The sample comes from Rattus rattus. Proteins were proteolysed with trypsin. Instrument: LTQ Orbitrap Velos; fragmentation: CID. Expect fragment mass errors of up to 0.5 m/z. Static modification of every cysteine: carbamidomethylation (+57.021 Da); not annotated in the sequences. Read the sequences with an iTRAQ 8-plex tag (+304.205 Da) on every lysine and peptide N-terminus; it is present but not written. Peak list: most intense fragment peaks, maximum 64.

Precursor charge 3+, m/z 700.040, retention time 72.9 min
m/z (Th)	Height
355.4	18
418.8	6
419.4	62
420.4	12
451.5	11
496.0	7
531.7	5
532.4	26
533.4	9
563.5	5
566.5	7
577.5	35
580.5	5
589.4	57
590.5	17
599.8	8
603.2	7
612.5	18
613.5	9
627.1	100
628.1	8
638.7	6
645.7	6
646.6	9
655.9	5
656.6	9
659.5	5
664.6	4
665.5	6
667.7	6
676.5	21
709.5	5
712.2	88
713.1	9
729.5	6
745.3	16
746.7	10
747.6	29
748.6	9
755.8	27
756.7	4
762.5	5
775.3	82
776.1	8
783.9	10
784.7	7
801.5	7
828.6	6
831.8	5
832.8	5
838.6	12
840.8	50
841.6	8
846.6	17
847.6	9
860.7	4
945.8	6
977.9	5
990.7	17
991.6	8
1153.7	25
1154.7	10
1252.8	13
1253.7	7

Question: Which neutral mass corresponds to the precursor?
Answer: 2097.098 Da = 3 × (m/z − 1.00728).

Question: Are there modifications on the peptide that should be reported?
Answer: Yes: oxidation on M16.

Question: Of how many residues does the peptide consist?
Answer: It contains 17 residues.

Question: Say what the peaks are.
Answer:
419.4  y3+ +PM(+15.99)R
532.4  y4+ +L
589.4  y5+ +G
846.6  y8+ +VAS
945.8  y9+ +V
990.7  b7+
1153.7  b8+ +Y
577.5  b8++
1252.8  b9+ +V
627.1  b9++
712.2  b11++ +VA
755.8  b12++ +S
840.8  b14++ +GL
659.5  y6-NH3+
746.7  b12-H2O++
775.3  b13-H2O++
747.6  b4+ or y7+
420.4  y3+ isotope
847.6  y8+ isotope
991.6  b7+ isotope
1154.7  b8+ isotope
1253.7  b9+ isotope

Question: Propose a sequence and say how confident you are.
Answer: {"VETIGDAYVVASGLPM(+15.99)R": 0.99}

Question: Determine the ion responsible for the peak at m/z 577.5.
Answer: The ion b8++ accounts for m/z 577.5: the first 8 residues (VETIGDAY), charge 2+.